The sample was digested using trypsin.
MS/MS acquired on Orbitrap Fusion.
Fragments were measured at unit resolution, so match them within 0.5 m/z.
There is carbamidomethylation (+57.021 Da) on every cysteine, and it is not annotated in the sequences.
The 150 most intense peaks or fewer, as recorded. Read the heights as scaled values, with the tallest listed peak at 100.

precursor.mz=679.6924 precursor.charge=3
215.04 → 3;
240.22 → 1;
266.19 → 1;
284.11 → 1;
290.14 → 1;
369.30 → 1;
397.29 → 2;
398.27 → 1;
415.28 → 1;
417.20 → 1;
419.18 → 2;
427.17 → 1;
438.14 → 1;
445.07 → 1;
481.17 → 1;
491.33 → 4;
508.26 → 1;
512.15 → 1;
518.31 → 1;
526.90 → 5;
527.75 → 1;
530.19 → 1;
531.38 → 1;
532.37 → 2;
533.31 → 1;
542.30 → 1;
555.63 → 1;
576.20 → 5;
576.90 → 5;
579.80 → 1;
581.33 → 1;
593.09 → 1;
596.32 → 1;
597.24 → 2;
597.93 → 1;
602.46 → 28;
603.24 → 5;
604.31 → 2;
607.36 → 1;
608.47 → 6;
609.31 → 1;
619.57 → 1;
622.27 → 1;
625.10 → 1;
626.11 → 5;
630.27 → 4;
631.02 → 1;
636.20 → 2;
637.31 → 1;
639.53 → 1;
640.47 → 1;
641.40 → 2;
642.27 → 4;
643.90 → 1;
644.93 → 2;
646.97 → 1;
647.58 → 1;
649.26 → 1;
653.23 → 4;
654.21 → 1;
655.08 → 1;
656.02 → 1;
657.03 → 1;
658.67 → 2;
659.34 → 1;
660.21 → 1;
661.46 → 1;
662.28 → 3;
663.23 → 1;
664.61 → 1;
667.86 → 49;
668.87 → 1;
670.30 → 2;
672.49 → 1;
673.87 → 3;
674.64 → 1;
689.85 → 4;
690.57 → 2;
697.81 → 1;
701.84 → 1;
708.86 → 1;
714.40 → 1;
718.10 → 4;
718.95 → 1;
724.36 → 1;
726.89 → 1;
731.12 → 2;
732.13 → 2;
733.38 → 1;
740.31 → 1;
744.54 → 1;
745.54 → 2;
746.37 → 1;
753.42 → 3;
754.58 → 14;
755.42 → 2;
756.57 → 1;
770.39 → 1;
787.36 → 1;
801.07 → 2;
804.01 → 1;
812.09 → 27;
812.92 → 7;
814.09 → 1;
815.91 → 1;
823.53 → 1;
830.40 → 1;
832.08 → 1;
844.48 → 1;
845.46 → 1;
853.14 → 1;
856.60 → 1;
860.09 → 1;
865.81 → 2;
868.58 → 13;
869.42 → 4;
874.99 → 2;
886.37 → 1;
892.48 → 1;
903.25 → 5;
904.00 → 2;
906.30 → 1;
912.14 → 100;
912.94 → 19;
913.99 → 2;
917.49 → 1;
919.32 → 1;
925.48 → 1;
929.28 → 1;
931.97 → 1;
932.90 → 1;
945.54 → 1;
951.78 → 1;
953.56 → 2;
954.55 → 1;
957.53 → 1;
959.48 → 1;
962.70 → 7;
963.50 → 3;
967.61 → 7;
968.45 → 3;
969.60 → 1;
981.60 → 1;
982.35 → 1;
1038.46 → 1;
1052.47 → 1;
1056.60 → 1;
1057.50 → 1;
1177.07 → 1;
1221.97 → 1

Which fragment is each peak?
419.18 [y3 +EDR], 532.37 [y4 +L], 491.33 [y8 2+], 526.90 [y9 2+ +A], 576.20 [y10 2+ +V], 626.11 [y11 2+ +V], 689.85 [y12 2+ +Q], 754.58 [y13 2+ +E], 812.09 [y14 2+ +D], 868.58 [y15 2+ +L], 912.14 [y16 2+ +S], 608.47 [y16 3+], 962.70 [y17 2+ +T], 215.04 [b2 +LT], 718.10 [b13 2+], 753.42 [b14 2+ +A], 602.46 [y16-H2O 3+], 953.56 [y17-H2O 2+], 801.07 [b15-H2O 2+], 673.87 [precursor-H2O 3+]

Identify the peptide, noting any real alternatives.
LTSLDEQVVAHLQALEDR
Certainty: firm, 99%

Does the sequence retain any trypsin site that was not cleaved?
Zero missed sites.

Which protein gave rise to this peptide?
Selenium metabolism protein (B2M23_18795, A0AAC9QXB4), residues 142 to 159.

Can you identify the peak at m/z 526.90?
m/z 526.90 is assigned as y9 2+, that is, the last 9 residues (AHLQALEDR), charge 2+.